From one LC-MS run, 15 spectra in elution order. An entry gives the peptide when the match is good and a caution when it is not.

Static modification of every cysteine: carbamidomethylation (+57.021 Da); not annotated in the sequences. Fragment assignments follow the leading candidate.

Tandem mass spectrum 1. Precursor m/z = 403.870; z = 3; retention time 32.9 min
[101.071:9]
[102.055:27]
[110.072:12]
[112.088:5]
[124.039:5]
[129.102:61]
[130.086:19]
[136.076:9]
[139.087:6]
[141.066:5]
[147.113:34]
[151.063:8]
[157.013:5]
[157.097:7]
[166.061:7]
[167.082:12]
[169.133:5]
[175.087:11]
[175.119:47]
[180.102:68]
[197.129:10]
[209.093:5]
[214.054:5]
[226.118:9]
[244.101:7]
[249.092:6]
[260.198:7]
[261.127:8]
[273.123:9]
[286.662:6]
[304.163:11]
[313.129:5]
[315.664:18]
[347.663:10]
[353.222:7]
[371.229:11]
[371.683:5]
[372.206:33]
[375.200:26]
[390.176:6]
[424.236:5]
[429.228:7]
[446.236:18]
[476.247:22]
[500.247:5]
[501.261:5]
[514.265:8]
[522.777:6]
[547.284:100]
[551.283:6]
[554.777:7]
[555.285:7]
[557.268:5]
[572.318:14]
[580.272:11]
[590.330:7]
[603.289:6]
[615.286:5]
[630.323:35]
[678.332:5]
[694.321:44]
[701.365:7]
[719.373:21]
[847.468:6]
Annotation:
101.07  imm. Q
102.06  imm. E
129.10  y1-H2O
130.09  y1-NH3
147.11  y1
249.09  b2
260.20  y2
371.23  y3-NH3
424.24  y6++
522.78  y8-CH4SO++
554.78  y8++
572.32  y4-H2O
590.33  y4
701.37  y5-H2O
719.37  y5
847.47  y6
Interpretation: TM[+15.9949]NKEW[+15.9949]QLK [low]
Neutral mass: 1208.588 Da

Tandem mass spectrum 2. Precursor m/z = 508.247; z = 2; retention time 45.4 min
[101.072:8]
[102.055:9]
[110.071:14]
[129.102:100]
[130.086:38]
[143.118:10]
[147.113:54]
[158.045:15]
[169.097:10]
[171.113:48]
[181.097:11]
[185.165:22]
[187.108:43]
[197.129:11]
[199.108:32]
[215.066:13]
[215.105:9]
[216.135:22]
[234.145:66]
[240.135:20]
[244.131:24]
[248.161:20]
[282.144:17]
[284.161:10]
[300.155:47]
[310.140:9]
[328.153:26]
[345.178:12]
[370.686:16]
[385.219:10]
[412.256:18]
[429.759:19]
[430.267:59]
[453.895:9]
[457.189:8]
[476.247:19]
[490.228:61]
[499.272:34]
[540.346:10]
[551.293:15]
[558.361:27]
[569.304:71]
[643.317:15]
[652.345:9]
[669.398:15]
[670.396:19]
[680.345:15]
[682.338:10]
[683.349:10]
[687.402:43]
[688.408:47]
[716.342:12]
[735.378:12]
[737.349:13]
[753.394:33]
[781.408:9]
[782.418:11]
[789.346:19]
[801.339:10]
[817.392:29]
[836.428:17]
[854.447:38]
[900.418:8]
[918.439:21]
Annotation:
110.07  imm. H
129.10  y1-H2O
130.09  y1-NH3
147.11  y1
171.11  a2
181.10  b2-H2O
199.11  b2
248.16  y2
282.14  b3-H2O
300.16  b3
385.22  y3
476.25  p-CH4SO++
551.29  y5-H2O
569.30  y5
652.35  y6-CH4SO
716.34  y6
753.39  y7-CH4SO
817.39  y7
900.42  y8-H2O
918.44  y8
Interpretation: PTTM[+15.9949]PSHTK [very high]
From protein: Mitochondrial inner membrane i-AAA protease supercomplex subunit MGR1 (MGR1, P25573); Neutral mass: 1014.479 Da; Termini: one end was not made by the enzyme

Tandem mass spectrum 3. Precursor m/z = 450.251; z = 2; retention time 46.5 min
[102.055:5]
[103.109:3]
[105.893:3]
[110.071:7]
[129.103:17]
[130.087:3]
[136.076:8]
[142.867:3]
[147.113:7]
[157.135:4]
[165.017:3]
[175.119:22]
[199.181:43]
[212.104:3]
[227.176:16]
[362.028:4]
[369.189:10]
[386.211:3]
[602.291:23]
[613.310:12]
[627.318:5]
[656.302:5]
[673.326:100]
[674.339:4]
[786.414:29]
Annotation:
175.12  y1
199.18  a2
227.18  b2
602.29  y5
656.30  y6-NH3
673.33  y6
786.41  y7
Interpretation: LIANS[+27.9949]TPR [low] or LIANST[+27.9949]PR [low]
Same sequence; the site is what is uncertain.
From protein: DOCK-like protein 1 (DCK1, Q06409); Neutral mass: 898.487 Da

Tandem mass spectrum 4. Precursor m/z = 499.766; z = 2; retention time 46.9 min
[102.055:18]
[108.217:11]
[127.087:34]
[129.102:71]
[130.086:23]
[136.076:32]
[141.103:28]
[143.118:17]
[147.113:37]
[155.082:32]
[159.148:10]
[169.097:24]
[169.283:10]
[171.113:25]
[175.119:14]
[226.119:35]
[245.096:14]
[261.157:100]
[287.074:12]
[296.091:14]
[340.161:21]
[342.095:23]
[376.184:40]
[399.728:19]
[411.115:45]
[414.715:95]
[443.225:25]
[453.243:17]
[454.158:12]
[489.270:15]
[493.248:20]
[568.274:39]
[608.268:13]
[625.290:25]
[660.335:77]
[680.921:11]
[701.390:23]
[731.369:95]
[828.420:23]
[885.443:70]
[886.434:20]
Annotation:
127.09  int(GP-CO)
129.10  y1-H2O
130.09  y1-NH3
141.10  int(PA-CO)
143.12  a2
147.11  y1
155.08  int(GP)
169.10  int(PA)
171.11  b2
226.12  int(GPA)
261.16  y2
340.16  int(PAGN)
376.18  y3
414.72  y8++
443.23  y9++
453.24  int(PAGNI)
489.27  y4
493.25  b6-NH3
568.27  int(PAGNIN[+0.9840])
660.34  y6
731.37  y7
828.42  y8
885.44  y9
Interpretation: IGPAGNIN[+0.9840]NK [high] or IGPAGNINN[+0.9840]K [very low]
Same sequence; the site is what is uncertain.
From protein: Small ribosomal subunit protein uS3m (VAR1, P02381); Neutral mass: 997.517 Da

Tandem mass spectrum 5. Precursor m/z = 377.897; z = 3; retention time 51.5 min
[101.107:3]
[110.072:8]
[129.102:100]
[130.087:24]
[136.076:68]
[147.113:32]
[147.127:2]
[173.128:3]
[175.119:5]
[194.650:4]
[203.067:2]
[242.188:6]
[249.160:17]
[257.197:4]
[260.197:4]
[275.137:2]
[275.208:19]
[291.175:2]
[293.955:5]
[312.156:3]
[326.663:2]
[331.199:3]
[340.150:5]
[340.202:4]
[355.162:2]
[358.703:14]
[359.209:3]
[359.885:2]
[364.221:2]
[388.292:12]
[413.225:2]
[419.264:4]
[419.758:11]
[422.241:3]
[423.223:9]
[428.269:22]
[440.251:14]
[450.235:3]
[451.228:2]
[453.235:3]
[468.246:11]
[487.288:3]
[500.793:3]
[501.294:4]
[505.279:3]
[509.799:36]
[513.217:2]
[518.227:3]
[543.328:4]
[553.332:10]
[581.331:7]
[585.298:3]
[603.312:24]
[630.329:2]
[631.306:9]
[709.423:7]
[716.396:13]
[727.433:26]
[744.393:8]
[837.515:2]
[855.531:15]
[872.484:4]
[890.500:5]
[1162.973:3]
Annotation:
101.11  imm. K
129.10  y1-H2O
130.09  y1-NH3
136.08  imm. Y
147.11  y1
194.65  y3++
242.19  int(IK)
249.16  a2
257.20  y2-H2O
275.21  y2
340.15  int(D[-18.0106]EI)
340.20  y8+++
355.16  int(KD[-18.0106]E)
364.22  y6++
388.29  y3
419.26  y7-H2O++
419.76  y7-NH3++
428.27  y7++
453.24  int(D[-18.0106]EII)
468.25  int(KD[-18.0106]EI)
500.79  y8-H2O++
509.80  y8++
518.23  int(YKD[-18.0106]E)
603.31  a5
631.31  b5
709.42  y6-H2O
716.40  a6
727.43  y6
744.39  b6
837.52  y7-H2O
855.53  y7
Interpretation: LYKD[-18.0106]EIIKK [moderate] or LYKDE[-18.0106]IIKK [very low]
Same sequence; the site is what is uncertain.
From protein: Dihydrolipoyllysine-residue succinyltransferase component of 2-oxoglutarate dehydrogenase complex, mitochondrial (KGD2, P19262); Neutral mass: 1130.669 Da

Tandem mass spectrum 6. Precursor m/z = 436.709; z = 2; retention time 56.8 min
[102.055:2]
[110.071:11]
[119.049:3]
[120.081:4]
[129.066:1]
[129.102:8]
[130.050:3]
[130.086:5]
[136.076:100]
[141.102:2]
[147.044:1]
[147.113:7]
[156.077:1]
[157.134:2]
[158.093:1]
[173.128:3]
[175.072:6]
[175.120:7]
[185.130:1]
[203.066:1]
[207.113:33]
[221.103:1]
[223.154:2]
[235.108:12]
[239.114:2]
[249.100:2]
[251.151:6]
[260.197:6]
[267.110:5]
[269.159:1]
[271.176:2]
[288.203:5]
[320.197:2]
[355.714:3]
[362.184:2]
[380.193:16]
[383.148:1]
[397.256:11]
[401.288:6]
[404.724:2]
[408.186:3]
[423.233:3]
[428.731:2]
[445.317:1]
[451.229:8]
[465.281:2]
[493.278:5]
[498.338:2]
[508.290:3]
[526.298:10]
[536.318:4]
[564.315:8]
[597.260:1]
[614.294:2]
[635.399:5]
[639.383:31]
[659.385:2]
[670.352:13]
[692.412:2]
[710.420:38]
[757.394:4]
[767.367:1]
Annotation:
158.09  y1-NH3
175.07  a2
175.12  y1
203.07  b2
269.16  y5-H2O++
271.18  y2-NH3
288.20  y2
401.29  y3
670.35  y6
Interpretation: DSDGD[-18.0106]ILR [very low] or DSD[-18.0106]GDILR [very low]
Same sequence; the site is what is uncertain.
Neutral mass: 871.403 Da

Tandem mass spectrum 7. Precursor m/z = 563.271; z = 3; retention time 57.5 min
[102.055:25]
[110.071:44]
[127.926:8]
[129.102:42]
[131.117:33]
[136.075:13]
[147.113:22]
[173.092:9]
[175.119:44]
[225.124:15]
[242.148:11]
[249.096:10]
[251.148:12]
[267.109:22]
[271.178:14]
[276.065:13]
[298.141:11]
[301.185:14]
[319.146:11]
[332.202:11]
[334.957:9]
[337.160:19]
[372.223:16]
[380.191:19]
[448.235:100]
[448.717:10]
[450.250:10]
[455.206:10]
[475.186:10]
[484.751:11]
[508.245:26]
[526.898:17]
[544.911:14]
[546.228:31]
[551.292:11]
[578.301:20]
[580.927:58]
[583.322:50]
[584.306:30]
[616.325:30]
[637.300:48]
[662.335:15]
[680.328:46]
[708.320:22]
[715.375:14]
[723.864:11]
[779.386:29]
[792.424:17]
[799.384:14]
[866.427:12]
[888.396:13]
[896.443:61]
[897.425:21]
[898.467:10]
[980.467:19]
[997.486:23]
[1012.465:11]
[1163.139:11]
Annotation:
102.06  imm. E
110.07  imm. H
129.10  y1-H2O
147.11  y1
249.10  b2-H2O
267.11  b2
319.15  b5++
380.19  b3
455.21  b8++
508.25  b4
616.33  y6-CH4SO
637.30  b5
680.33  y6
708.32  b6
779.39  y7
866.43  y8
980.47  y9
Interpretation: HEIQEANSVDM[+15.9949]SALK [very high]
From protein: Cytochrome b-c1 complex subunit Rieske, mitochondrial (RIP1, P08067); Neutral mass: 1686.791 Da; Termini: one end was not made by the enzyme

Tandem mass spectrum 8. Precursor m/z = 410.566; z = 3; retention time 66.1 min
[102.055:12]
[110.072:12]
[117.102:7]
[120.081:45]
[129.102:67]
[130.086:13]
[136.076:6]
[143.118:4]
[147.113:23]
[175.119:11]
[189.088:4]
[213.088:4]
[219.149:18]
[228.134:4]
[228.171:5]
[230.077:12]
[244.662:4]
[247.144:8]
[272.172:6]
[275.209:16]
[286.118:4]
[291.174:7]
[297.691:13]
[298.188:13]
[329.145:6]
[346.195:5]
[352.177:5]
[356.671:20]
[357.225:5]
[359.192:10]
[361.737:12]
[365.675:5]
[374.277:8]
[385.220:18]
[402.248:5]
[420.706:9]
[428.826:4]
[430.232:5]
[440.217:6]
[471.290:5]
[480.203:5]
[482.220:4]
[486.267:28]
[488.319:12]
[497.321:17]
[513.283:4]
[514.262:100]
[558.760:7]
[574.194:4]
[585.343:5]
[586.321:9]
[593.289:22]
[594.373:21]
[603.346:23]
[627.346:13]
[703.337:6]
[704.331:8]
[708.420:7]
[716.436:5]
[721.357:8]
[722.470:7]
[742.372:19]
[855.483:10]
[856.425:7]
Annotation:
102.06  imm. E
129.10  y1-H2O
130.09  y1-NH3
147.11  y1
244.66  y4++
275.21  y2
298.19  b2
329.15  int(DNV)
357.23  a3
374.28  y3
385.22  b3
471.29  y4-NH3
486.27  a4
488.32  y4
514.26  b4
585.34  y5-H2O
586.32  y5-NH3
603.35  y5
627.35  b5
716.44  y6
742.37  b6
856.43  b7
Interpretation: [+27.9949]-LRSEIDNVKK [high]
From protein: Keratin, type II cytoskeletal 1 (KRT1, P04264); Neutral mass: 1228.676 Da

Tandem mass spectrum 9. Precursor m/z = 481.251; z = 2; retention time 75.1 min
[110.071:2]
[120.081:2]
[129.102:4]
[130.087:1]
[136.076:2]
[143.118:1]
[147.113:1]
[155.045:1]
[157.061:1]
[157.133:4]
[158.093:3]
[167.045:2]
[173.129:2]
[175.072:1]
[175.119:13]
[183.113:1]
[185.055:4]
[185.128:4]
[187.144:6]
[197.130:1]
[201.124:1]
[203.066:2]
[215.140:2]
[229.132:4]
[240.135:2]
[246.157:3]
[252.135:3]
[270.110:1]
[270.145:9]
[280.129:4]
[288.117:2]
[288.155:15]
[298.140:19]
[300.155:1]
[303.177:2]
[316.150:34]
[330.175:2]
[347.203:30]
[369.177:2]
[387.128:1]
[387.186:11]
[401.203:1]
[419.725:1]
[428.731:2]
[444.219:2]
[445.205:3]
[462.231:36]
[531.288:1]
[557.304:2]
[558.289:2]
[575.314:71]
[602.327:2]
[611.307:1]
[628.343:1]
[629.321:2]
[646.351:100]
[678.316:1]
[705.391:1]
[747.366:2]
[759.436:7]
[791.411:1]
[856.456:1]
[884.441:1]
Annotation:
157.13  int(LA-CO)
158.09  y1-NH3
173.13  int(SL-CO)
175.07  a2
175.12  y1
183.11  int(SL-H2O)
185.06  b2-H2O
185.13  int(LA)
201.12  int(SL)
203.07  b2
229.13  y2-NH3
246.16  y2
270.11  int(DTA-H2O)
288.12  int(DTA)
298.14  b3-H2O
300.16  int(ALD)
316.15  b3
330.18  y3-NH3
347.20  y3
369.18  b4-H2O
387.19  b4
401.20  int(ALDT)
444.22  y4-H2O
445.21  y4-NH3
462.23  y4
557.30  y5-H2O
558.29  y5-NH3
575.31  y5
628.34  y6-H2O
629.32  y6-NH3
646.35  y6
759.44  y7
Interpretation: [+27.9949]-SSLALDTAR [high]
From protein: Probable 2-methylcitrate dehydratase (PDH1, Q12428); Neutral mass: 960.487 Da

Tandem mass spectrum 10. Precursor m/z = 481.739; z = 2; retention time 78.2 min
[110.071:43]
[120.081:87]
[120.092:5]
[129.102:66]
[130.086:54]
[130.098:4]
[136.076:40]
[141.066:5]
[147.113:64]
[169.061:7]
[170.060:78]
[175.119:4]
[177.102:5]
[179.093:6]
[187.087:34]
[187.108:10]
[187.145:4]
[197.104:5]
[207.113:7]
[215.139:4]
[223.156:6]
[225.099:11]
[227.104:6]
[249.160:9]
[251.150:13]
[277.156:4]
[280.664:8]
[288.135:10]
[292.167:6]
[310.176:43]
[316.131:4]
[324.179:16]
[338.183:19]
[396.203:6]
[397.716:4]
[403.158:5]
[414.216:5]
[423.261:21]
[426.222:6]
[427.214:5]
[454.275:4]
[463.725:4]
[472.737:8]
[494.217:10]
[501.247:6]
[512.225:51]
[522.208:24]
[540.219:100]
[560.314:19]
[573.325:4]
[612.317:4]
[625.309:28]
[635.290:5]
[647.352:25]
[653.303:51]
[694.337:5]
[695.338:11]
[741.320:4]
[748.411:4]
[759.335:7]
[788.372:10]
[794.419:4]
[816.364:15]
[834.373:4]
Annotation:
110.07  imm. H
120.08  imm. F
129.10  y1-H2O
130.09  y1-NH3
136.08  imm. Y
141.07  a2
147.11  y1
169.06  b2
197.10  int(SH-CO)
223.16  int(HL-CO)
225.10  int(SH)
249.16  int(LY-CO)
251.15  int(HL)
277.16  int(LY)
280.66  y4++
288.14  a3
292.17  y2-H2O
310.18  y2
316.13  b3
324.18  y5++
338.18  int(SHL)
397.72  y6++
403.16  b4
414.22  int(HLY)
423.26  y3
426.22  y7++
472.74  p-H2O++
501.25  int(SHLY)
512.23  a5
522.21  b5-H2O
540.22  b5
560.31  y4
625.31  a6
635.29  b6-H2O
647.35  y5
653.30  b6
788.37  a7
794.42  y6
816.36  b7
Interpretation: [-18.0106]-EGFSHLYK [high]
From protein: Mitochondrial 2-oxodicarboxylate carrier 1 (ODC1, Q03028); Neutral mass: 961.463 Da

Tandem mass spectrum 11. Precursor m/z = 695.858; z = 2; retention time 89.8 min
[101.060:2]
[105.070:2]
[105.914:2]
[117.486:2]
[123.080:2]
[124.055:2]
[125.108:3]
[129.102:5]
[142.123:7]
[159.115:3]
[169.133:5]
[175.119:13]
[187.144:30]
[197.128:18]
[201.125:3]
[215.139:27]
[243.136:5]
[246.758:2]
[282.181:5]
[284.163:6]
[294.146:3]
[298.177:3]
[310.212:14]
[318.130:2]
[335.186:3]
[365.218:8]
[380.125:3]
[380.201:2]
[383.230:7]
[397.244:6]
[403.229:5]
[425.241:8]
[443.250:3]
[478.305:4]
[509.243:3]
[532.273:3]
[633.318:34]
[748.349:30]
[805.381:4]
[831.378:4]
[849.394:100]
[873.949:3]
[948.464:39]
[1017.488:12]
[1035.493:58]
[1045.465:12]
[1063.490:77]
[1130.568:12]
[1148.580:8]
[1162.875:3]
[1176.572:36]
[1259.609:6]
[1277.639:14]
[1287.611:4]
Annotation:
175.12  y1
187.14  a2
197.13  b2-H2O
201.13  int(VT)
215.14  b2
310.21  b3-H2O
318.13  int(TDT)
403.23  y3
425.24  b4-H2O
443.25  b4
532.27  y4
633.32  y5
748.35  y6
831.38  y7-H2O
849.39  y7
948.46  y8
1063.49  y9
1176.57  y10
1259.61  y11-H2O
Interpretation: LTIS[+27.9949]VTDTEVER [high]
From protein: Cytochrome b-c1 complex subunit 1, mitochondrial (COR1, P07256); Neutral mass: 1389.701 Da

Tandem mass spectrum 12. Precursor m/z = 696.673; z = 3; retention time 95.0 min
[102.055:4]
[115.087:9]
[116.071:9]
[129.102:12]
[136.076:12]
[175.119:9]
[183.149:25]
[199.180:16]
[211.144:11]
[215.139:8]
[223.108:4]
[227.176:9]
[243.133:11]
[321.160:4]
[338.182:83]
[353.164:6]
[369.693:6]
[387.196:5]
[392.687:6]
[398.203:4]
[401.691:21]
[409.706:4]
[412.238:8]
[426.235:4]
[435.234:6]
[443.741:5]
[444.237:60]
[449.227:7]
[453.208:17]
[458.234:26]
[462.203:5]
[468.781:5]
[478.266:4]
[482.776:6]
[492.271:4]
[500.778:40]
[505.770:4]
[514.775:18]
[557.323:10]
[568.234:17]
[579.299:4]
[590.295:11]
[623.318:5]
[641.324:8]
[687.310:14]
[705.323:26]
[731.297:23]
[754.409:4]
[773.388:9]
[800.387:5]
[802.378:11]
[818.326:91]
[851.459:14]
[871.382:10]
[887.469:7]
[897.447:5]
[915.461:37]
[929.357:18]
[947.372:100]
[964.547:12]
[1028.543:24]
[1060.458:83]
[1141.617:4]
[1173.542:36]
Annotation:
102.06  imm. E
136.08  imm. Y
175.12  y1
183.15  int(PI-CO)
199.18  int(II-CO)
211.14  int(PI)
215.14  int(IE-CO)
227.18  int(II)
243.13  int(IE)
338.18  y2
353.16  b6++
392.69  b7-H2O++
401.69  b7++
449.23  b8-H2O++
453.21  y3
458.23  b8++
462.20  int(GTM[+15.9949]K[+27.9949])
505.77  b9-H2O++
514.78  b9++
568.23  y4
590.30  b5
641.32  b6-CH4SO
687.31  b6-H2O
705.32  b6
731.30  y5
802.38  b7
818.33  y6
851.46  b8-CH4SO
887.47  a8
897.45  b8-H2O
915.46  b8
929.36  y7-H2O
947.37  y7
964.55  b9-CH4SO
1028.54  b9
1060.46  y8
1141.62  b10
1173.54  y9
Interpretation: KGTM[+15.9949]K[+27.9949]DPIIIESYDDYR [low] or [+27.9949]-KGTM[+15.9949]KDPIIIESYDDYR [very low] or K[+27.9949]GTM[+15.9949]KDPIIIESYDDYR [very low] or KGT[+27.9949]M[+15.9949]KDPIIIESYDDYR [very low]
Same sequence; the site is what is uncertain.
From protein: Cytochrome c oxidase subunit 4, mitochondrial (COX4, P04037); Neutral mass: 2086.997 Da

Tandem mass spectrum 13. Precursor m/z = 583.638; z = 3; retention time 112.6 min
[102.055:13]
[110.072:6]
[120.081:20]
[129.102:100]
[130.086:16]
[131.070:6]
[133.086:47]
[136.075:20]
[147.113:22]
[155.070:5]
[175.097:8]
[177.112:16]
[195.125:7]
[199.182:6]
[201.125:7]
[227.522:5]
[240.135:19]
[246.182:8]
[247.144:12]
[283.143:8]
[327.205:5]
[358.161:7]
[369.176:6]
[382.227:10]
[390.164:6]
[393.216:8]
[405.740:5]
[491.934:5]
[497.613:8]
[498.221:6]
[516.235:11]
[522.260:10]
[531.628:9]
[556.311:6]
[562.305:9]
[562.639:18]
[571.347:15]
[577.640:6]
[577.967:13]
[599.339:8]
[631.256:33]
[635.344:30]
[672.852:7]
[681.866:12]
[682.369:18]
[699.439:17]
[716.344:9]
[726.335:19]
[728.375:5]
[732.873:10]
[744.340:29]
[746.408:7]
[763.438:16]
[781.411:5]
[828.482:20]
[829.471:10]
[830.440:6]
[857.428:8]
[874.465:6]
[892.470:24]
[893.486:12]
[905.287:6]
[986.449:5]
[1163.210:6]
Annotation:
102.06  imm. E
129.10  y1-H2O
130.09  y1-NH3
147.11  y1
246.18  y2
358.16  int(EDL)
369.18  b3-H2O
382.23  y6++
393.22  y3
497.61  y12+++
498.22  b4-H2O
516.24  b4
522.26  y4
562.31  p-CH4SO+++
571.35  y5-CH4SO
577.64  p-H2O+++
577.97  p-NH3+++
631.26  b5
635.34  y5
672.85  y11-H2O++
681.87  y11++
682.37  y11++ M+1
699.44  y6-CH4SO
716.34  a6
726.34  b6-H2O
744.34  b6
746.41  y6-NH3
763.44  y6
828.48  y7-CH4SO
857.43  b7
874.47  y7-H2O
892.47  y7
986.45  b8
Interpretation: [+27.9949]-ETKEDLIEKLEM[+15.9949]VK [moderate] or ET[+27.9949]KEDLIEKLEM[+15.9949]VK [very low]
Same sequence; the site is what is uncertain.
From protein: D-lactate dehydrogenase [cytochrome] 1, mitochondrial (DLD1, P32891); Neutral mass: 1747.892 Da

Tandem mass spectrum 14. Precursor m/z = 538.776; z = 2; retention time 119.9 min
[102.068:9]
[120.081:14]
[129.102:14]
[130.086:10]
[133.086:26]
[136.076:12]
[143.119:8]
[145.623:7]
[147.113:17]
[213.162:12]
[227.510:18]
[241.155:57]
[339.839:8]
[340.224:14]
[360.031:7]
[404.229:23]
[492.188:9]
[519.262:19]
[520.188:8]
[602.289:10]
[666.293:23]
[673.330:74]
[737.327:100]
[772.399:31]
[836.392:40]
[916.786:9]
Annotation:
129.10  y1-H2O
130.09  y1-NH3
147.11  y1
213.16  a2
241.16  b2
340.22  b3
404.23  y3
519.26  y4
520.19  int(AM[+15.9949]DW)
666.29  y5
673.33  b6
737.33  y6
772.40  y7-CH4SO
836.39  y7
Interpretation: [+27.9949]-VLVAM[+15.9949]DWAK [high]
From protein: External NADH-ubiquinone oxidoreductase 1, mitochondrial (NDE1, P40215); Neutral mass: 1075.537 Da

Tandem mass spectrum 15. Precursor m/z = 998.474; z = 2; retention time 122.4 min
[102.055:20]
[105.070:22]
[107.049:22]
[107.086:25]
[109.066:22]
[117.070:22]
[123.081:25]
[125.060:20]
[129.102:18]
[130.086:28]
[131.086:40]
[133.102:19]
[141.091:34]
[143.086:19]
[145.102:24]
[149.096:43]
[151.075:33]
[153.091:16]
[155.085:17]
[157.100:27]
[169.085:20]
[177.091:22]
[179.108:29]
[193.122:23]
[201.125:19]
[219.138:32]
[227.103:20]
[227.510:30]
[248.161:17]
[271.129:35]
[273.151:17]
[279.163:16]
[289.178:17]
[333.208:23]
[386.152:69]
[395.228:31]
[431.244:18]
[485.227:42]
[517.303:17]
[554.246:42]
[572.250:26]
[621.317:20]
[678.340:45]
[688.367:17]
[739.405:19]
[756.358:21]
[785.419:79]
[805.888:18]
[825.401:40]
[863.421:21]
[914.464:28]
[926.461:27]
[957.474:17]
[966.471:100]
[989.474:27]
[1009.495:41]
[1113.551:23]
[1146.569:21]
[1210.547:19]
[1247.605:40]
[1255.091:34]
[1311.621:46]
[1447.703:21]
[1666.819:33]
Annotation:
102.06  imm. E
129.10  y1-H2O
130.09  y1-NH3
248.16  y2
271.13  b2
386.15  b3
395.23  y3
485.23  b4
554.25  b5-H2O
572.25  b5
621.32  y5
678.34  y6
756.36  y13++
805.89  y14++
825.40  y7
863.42  y15++
926.46  y8
966.47  p-CH4SO++
989.47  p-H2O++
1009.50  y9-CH4SO
1210.55  y10
1311.62  y11
1447.70  y13-CH4SO
Interpretation: [+27.9949]-LEDVSITHM[+15.9949]TFGPEFTK [high]
From protein: Prohibitin-1 (PHB1, P40961); Neutral mass: 1994.933 Da

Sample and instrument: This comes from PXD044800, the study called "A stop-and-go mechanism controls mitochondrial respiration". Sample origin: Saccharomyces cerevisiae. The study asks how assembly of respiratory complex IV and ATP synthase (complex V) is coordinated in yeast mitochondria, identifying the protein Mra1 as a brake on complex IV assembly. Mitochondria from wild-type and knockout yeast were analysed by complexome profiling (blue-native gel slices) and by differential label-free proteomics of triplicate mitochondrial preparations. Conditions of this sample: material: mitochondria. Proteolysis: trypsin. The instrument was Orbitrap Exploris 480.